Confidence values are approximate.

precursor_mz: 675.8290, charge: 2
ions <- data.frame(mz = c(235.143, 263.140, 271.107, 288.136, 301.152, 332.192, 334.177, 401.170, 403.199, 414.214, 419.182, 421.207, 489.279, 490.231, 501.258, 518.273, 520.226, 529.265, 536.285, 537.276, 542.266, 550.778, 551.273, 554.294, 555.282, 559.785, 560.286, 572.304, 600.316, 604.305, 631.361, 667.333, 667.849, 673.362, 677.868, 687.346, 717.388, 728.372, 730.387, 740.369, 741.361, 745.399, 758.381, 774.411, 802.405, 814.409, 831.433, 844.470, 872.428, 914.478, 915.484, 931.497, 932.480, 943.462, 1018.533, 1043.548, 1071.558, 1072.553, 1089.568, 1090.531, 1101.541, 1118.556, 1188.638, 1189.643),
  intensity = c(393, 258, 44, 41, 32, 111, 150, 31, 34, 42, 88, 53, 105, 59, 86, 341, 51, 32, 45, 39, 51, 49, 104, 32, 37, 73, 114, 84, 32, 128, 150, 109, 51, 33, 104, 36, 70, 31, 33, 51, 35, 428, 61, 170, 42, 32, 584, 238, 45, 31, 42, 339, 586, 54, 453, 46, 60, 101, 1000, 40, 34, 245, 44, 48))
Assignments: 489.279 = y4 | 604.305 = y5 +D | 717.388 = y6 +L | 774.411 = y7 +G | 831.433 = y8 +G | 932.480 = y9 +T | 1118.556 = y10 +W | 559.785 = y10^2 | 520.226 = b4 | 814.409 = y8-NH3 | 914.478 = y9-H2O | 1101.541 = y10-NH3 | 550.778 = y10-H2O^2 | 551.273 = y10-NH3^2
Peptide call: TMWTGGLDNTVR - 99%
Modifications: none | Elemental formula: C57H91N17O19S | Error: +2.7 ppm | Intensity explained: 28% | Observed mass: 1349.643 Da
Probably mixed in: YVASSVNLWNAK, charge 2, m/z 676.36; its peaks: 263.140 = b2 | 332.192 = y3 | 334.177 = b3 | 421.207 = b4 | 518.273 = y4 | 631.361 = y5 | 745.399 = y6 | 844.470 = y7 | 931.497 = y8 | 1018.533 = y9 | 1089.568 = y10 | 1188.638 = y11

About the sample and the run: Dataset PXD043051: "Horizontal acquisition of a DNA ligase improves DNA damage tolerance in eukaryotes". The sample material stems from Adineta vaga. The digest was prepared with trypsin. MS used: timsTOF Pro.